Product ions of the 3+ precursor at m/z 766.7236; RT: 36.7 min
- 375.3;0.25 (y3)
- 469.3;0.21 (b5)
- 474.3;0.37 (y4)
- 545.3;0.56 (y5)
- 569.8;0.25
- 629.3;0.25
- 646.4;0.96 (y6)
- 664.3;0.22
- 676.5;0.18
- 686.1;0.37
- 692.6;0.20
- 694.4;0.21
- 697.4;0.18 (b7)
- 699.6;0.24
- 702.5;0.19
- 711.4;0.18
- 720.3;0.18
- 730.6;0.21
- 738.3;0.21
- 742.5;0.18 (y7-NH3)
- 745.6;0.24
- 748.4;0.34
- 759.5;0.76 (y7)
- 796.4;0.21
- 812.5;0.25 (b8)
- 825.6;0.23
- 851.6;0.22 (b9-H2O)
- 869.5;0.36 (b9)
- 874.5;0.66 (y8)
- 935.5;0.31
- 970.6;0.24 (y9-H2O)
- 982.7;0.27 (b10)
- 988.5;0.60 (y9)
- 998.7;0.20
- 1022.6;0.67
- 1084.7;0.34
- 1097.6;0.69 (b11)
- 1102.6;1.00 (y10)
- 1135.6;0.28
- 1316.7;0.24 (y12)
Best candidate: VAIQGLDDGLDVNNDLTAVAER
Confidence in the match: confident, 99%
Monoisotopic mass: 2297.1499 Da
Cleavages seen: 14 of 21
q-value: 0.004

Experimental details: The sample: run type: fraction series; organism: Candidatus Nanohaloarchaeum antarcticus with Halorubrum lacusprofundi (enrichment co-culture); material: cells (whole cell protein extract); extract: SDS-PAGE gel slice, in-gel trypsin digest; fraction: gel slice 95-175 kDa. Protein digestion was performed with trypsin. Run on Orbitrap Fusion Lumos. Low-resolution MS/MS; allow 0.5 m/z on fragment masses.